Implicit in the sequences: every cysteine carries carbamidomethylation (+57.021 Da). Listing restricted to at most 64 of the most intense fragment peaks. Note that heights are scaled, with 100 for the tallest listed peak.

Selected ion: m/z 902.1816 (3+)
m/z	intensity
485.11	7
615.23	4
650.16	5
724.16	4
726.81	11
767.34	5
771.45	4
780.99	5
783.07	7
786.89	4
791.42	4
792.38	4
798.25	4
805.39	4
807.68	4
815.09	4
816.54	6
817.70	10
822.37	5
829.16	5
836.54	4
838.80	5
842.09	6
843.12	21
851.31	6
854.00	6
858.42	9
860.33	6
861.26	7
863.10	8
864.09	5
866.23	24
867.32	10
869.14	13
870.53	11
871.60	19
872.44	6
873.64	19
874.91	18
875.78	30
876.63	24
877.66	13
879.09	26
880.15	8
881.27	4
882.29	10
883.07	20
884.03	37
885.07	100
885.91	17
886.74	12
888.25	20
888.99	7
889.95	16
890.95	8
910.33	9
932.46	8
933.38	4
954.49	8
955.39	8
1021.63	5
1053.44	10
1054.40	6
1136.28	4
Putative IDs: {"VVLQNFDVLAGPVVSLVYPLYASIK": 0.90}
Formula: C130H206N28O34
Calculated mass: 2703.5251 Da
Bonds covered: 4 of 24
Precursor neutral mass: 2703.523 Da
Order not shown by the fragments: V1-D7, V8-L16, P19-K25
Fragment annotation:
791.42	y7
954.49	y8
1053.44	y9
816.54	b7
817.70	b16-H2O^2+
726.81	y13^2+ or b14^2+
1054.40	y9 iso1

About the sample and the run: Peptides were produced with trypsin as the protease. Fragmentation mode: CID. The fragment scans are low resolution (about ±0.5 m/z).